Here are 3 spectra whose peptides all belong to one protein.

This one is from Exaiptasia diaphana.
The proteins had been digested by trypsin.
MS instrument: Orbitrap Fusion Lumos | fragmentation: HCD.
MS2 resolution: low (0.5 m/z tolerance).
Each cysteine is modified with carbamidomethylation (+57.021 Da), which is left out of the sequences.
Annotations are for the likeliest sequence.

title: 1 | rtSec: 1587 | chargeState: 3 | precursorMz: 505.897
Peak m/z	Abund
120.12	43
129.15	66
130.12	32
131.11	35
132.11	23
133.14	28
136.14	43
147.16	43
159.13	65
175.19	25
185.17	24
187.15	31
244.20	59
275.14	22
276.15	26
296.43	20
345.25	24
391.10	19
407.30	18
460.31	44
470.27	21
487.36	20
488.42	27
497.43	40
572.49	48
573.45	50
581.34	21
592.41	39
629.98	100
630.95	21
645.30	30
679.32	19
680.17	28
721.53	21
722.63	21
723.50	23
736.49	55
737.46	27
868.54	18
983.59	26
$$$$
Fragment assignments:
147.16 y_1 +K
244.20 y_2 +P
407.30 y_3 +Y
592.41 y_5 +GK
721.53 y_6 +E
868.54 y_7 +F
983.59 y_8 +D
572.49 y_9 2+ +C
629.98 y_10 2+ +D
679.32 y_11 2+ +V
159.13 b_2 +AS
129.15 y_1-H2O
131.11 a_2
345.25 a_4
120.12 Imm-F
136.14 Imm-Y
Proposed peptide: ASVDCDFEGKYPK, probability 99%

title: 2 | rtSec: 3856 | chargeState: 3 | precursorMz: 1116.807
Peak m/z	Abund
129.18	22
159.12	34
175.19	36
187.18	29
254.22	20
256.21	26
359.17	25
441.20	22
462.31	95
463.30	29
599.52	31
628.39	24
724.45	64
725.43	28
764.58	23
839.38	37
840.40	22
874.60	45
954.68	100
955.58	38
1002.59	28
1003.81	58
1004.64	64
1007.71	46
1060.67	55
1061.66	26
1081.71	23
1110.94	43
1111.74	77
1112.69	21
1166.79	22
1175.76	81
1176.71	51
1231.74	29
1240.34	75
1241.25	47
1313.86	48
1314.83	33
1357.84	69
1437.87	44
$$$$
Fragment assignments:
175.19 y_1 +R
462.31 y_3 +WT
724.45 y_5 +FD
839.38 y_6 +D
599.52 y_9 2+ +RSD
764.58 y_12 2+ +TND
874.60 y_14 2+ +GY
954.68 y_15 2+ +C
1003.81 y_16 2+ +V
1060.67 y_17 2+ +L
1175.76 y_19 2+ +ET
1240.34 y_20 2+ +E
1313.86 y_21 2+ +F
187.18 b_2 +VS
1166.79 y_19-H2O 2+
256.21 b_3-H2O
159.12 Imm-W
463.30 y_3 M+1
725.43 y_5 M+1
840.40 y_6 M+1
Proposed peptide: VSSTTCSFEETLVCGYTNDRSDDFDWTR, probability 99%

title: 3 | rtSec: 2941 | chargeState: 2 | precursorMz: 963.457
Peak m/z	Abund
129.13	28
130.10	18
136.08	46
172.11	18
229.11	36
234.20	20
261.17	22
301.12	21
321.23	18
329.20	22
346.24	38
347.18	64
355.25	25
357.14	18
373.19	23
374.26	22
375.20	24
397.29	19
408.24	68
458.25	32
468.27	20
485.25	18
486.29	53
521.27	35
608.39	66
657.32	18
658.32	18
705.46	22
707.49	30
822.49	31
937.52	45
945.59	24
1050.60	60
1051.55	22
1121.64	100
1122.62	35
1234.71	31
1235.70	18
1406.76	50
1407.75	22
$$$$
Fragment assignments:
234.20 y_2 +SK
321.23 y_3 +S
408.24 y_4 +S
521.27 y_5 +I
608.39 y_6 +S
707.49 y_7 +V
822.49 y_8 +D
937.52 y_9 +D
1050.60 y_10 +L
1121.64 y_11 +A
1234.71 y_12 +I
1406.76 y_14 +GD
172.11 b_2 +GN
229.11 b_3 +G
129.13 y_1-H2O
375.20 b_4-NH3
136.08 Imm-Y
1051.55 y_10 M+1
1122.62 y_11 M+1
1235.70 y_12 M+1
1407.75 y_14 M+1
Proposed peptide: GNGYQGDIALDDVSISSSK, probability 99%

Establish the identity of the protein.
MAM domain-containing protein (A0A913XHK4).